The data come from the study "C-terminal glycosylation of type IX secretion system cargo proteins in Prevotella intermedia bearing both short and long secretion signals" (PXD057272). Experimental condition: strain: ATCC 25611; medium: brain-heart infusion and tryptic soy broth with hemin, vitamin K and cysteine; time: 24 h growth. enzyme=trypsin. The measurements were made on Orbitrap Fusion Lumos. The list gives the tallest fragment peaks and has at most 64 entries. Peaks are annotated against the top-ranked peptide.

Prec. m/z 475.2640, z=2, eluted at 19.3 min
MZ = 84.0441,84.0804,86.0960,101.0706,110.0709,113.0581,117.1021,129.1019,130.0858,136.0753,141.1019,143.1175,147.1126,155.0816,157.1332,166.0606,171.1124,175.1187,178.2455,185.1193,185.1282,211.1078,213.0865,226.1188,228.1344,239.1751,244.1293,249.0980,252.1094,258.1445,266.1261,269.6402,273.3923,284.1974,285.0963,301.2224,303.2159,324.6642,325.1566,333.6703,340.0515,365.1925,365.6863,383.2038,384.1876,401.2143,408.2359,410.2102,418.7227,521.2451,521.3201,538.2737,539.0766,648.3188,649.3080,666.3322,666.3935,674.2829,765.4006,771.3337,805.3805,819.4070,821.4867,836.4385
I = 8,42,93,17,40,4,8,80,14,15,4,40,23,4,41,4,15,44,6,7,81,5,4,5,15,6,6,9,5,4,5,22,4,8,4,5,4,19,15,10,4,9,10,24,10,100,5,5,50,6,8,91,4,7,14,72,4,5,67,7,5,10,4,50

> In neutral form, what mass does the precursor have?
948.513 Da = 2 × (m/z − 1.00728).

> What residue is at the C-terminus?
Arginine, written R.

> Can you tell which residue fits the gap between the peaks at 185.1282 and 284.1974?
Observed 99.0692, residue mass 99.0684, matched to valine (V).

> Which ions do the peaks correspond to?
y1 175.1187; y3 401.2143; y4 538.2737; y4^2 269.6402; y5 666.3322; y5^2 333.6703; y6 765.4006; y6^2 383.2038; y7 836.4385; y7^2 418.7227; b2 185.1282; b3 284.1974; y3-17 384.1876; y4-17 521.2451; y5-18 648.3188; y5-17 649.3080; y5-18^2 324.6642; y5-17^2 325.1566; y7-17 819.4070; y7-17^2 410.2102; a2 157.1332; int AV-28 143.1175; int AV 171.1124; int VQ 228.1344; int QH 266.1261; int VQH 365.1925; immonium E-18 84.0441; immonium L/I 86.0960; immonium Q 101.0706; immonium H 110.0709

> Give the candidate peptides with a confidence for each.
1. IAVQHPER	very strong, 99%

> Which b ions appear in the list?
b2 and b3.

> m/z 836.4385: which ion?
Peak m/z 836.4385 -> y7: the last 7 residues (AVQHPER), charge 1+.